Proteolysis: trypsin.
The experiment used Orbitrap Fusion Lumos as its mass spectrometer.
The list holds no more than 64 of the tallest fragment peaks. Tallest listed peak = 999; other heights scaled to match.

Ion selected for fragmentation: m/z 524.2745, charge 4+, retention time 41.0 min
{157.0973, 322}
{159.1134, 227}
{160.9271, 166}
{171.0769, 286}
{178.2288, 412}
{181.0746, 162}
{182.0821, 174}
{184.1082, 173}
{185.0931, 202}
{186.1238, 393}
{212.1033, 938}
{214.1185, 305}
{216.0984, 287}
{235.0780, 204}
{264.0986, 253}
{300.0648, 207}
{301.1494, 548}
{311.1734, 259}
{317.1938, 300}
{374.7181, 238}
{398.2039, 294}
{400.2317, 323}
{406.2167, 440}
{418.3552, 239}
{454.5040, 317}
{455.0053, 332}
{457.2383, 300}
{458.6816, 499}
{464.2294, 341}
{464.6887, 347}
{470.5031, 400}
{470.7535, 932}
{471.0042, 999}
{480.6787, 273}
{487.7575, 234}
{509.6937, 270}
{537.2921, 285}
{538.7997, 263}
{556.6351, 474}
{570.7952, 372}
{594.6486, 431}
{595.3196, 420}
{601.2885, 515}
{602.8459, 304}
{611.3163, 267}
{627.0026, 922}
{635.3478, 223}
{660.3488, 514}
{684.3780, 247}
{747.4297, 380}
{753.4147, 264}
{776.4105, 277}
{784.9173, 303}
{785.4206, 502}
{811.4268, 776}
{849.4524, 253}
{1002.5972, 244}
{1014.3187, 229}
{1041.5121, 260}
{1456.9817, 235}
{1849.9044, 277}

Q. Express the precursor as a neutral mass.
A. 2093.069 Da = 4 × (m/z − 1.00728).

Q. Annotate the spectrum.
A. y17(3+) at 627.0026, y7 at 811.4268, y5(2+) at 301.1494, y5 at 601.2885, y14(2+) isotope at 785.4206, y15(3+) at 556.6351, y7(2+) at 406.2167, y16(3+) at 594.6486, y17(4+) at 470.5031, y7-CH4SO at 747.4297, y10(2+) at 570.7952, y4 at 464.2294, y4-CH4SO at 400.2317, y14(2+) at 784.9173, y3 at 317.1938, internal-SPNV at 398.2039, b3 at 216.0984, y5-CH4SO at 537.2921, internal-PNVSNV at 611.3163, y10-CH4SO(2+) at 538.7997, y9 at 1041.5121, internal-PNV at 311.1734, y12(2+) at 684.3780

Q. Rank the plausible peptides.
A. GASPNVSNVKVETPLHM[Oxidation]AAR [confident, 99%]